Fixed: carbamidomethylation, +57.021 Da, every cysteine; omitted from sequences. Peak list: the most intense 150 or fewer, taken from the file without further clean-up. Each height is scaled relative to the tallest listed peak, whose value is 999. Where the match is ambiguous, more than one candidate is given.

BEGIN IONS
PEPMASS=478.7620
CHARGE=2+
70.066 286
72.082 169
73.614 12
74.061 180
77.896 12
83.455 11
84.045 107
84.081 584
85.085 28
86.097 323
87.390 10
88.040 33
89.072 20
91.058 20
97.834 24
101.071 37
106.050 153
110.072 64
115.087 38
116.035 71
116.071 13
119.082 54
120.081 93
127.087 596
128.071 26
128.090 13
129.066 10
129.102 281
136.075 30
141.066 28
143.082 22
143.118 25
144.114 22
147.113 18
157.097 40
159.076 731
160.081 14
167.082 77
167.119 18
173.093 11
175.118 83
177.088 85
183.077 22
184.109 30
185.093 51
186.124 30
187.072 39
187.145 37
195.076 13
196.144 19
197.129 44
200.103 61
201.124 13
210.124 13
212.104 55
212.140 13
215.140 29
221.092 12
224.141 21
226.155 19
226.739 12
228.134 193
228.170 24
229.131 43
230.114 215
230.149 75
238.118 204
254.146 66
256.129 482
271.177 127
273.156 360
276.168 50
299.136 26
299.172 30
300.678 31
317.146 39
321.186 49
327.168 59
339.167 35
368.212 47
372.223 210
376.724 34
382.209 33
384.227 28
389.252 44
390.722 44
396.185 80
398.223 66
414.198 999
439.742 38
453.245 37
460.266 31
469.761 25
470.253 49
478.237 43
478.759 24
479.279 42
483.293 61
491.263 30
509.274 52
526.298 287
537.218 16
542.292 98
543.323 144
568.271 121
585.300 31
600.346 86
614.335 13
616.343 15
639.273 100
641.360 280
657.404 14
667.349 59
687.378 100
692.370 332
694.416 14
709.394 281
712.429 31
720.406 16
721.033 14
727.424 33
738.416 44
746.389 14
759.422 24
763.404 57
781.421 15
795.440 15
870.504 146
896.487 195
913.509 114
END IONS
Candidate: unknown

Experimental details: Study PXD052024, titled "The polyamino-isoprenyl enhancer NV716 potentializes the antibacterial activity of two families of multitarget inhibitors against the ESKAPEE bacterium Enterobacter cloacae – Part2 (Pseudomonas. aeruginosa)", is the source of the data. The sample was prepared from Pseudomonas aeruginosa BWHPSA046. Protease used: trypsin. These spectra were measured on Q Exactive Plus. The peak lists were processed by MaxQuant, which moves fragments of known charge to their 1+ m/z.